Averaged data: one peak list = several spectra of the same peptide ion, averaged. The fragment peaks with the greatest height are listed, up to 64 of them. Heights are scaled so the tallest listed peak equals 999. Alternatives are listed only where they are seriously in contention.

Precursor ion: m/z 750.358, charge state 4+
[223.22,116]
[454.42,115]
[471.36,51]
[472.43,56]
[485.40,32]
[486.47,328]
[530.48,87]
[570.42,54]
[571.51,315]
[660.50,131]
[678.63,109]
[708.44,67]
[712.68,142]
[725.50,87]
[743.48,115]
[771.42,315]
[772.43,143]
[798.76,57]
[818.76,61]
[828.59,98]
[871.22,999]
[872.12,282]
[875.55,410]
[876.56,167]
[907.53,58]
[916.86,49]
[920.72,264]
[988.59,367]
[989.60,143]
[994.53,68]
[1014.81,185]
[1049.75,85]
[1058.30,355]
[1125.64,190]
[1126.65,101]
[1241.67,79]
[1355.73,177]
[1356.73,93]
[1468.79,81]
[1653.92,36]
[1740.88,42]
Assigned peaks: 660.50 = y5, 875.55 = y7, 988.59 = y8, 1125.64 = y9, 1355.73 = y11, 678.63 = y11^2+, 1468.79 = y12, 1653.92 = y14, 920.72 = y16^2+, 1014.81 = y18^2+, 1058.30 = y19^2+, 916.86 = y24^3+, 771.42 = b6, 486.47 = b8^2+, 571.51 = b10-H2O^2+, 1241.67 = b11-NH3, 223.22 = a2, 743.48 = y20^3+ or a6, 871.22 = y15^2+ or y23^3+, 772.43 = b6 isotope, 876.56 = y7 isotope, 989.60 = y8 isotope, 1356.73 = y11 isotope
Leading candidate: YSHVM(ox)HISSTVSGQLDDHLQSWDALR (very strong, 99%)
Mods: oxidation on M5
Chemical formula: C129H196N38O43S
Theoretical neutral mass: 2997.4039 Da
Intensity explained: 77%
Cleavages seen: 12 of 25

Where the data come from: Organism: Zea mays. Peptides were fragmented with HCD. The fragment scans are low resolution (about ±0.5 m/z).